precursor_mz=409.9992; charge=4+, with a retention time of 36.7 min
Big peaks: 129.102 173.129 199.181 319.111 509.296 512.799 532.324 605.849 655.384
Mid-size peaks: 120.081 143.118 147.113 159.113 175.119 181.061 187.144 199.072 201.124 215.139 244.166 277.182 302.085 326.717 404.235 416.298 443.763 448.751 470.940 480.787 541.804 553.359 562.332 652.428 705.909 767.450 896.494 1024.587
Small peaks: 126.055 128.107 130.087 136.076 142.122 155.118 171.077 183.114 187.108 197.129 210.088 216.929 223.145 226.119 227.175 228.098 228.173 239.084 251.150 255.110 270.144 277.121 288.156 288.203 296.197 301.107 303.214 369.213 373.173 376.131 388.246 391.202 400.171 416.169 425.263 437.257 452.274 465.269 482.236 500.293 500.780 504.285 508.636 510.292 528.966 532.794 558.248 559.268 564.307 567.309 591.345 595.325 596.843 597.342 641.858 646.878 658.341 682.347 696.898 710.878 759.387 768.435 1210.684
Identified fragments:
147.113  y1 +K
303.214  y2 +R
416.298  y3 +L
553.359  y4 +H
277.182  y4++
652.428  y5 +V
326.717  y5++
767.450  y6 +D
896.494  y7 +E
448.751  y7++
1024.587  y8 +K
512.799  y8++
562.332  y9++ +V
1210.684  y10 +S
605.849  y10++
404.235  y10+++
655.384  y11++ +V
437.257  y11+++
705.909  y12++ +T
470.940  y12+++
508.636  y13+++ +I
227.175  b2 +II
129.102  y1-H2O
130.087  y1-NH3
504.285  y8-NH3++
596.843  y10-H2O++
597.342  y10-NH3++
696.898  y12-H2O++
199.181  a2
159.113  int(VS-CO)
173.129  int(TV-CO)
183.114  int(TV-H2O)
187.108  int(VS)
187.144  int(IT-CO)
197.129  int(IT-H2O)
201.124  int(TV)
215.139  int(IT)
228.173  int(VK)
251.150  int(HL)
270.144  int(TVS-H2O)
288.156  int(TVS)
373.173  int(KED)
Shortlist:
1. IITVSVKEDVHLRK - 0.99
PTMs: none
Molecular formula: C73H129N21O21
Monoisotopic mass: 1635.9672 Da
Precursor mass error: +0.3 ppm
Protein: Eukaryotic translation initiation factor 4 gamma 3 (Eif4g3, Q80XI3)
Location: 710-723
Species: Mus musculus
Neutral mass: 1635.968 Da
Stretches of unproven order: none

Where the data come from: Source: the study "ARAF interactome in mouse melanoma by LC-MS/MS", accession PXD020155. Sample organism: Mus musculus. Experimental condition: strain: NRAS-mutated mouse melanoma cells; material: cultured melanoma cells; medium: HAM F-12 with 10% fetal bovine serum; extract: anti-ARAF immunoprecipitation, on-bead tryptic digest. The enzyme used for digestion was trypsin. The measurements used Q Exactive HF-X as the mass spectrometer and HCD for fragmentation.